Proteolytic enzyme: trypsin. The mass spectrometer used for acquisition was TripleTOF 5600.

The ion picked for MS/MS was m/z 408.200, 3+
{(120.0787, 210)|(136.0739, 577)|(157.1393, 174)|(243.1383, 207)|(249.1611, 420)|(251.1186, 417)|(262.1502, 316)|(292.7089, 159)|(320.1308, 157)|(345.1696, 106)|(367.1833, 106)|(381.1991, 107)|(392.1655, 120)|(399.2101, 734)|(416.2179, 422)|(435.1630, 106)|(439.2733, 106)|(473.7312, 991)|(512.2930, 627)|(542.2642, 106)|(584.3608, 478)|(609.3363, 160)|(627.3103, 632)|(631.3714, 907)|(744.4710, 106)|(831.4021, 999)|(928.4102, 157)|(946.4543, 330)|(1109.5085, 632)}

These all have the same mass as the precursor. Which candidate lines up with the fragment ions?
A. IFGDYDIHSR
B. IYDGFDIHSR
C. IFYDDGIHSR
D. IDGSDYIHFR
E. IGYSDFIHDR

The answer is B, IYDGFDIHSR. Counting the matched b and y ions gives 5 for A, 8 for B, 4 for C, 1 for D and 1 for E.

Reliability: 99%
Marked peaks:
m/z 120.0787: F immonium
m/z 136.0739: Y immonium
m/z 249.1611: a(2)
m/z 262.1502: y(2)
m/z 381.1991: y(3)-18
m/z 399.2101: y(3)
m/z 473.7312: y(8)^2
m/z 512.2930: y(4)
m/z 627.3103: y(5)
m/z 831.4021: y(7)
m/z 928.4102: y(8)-18
m/z 946.4543: y(8)
m/z 1109.5085: y(9)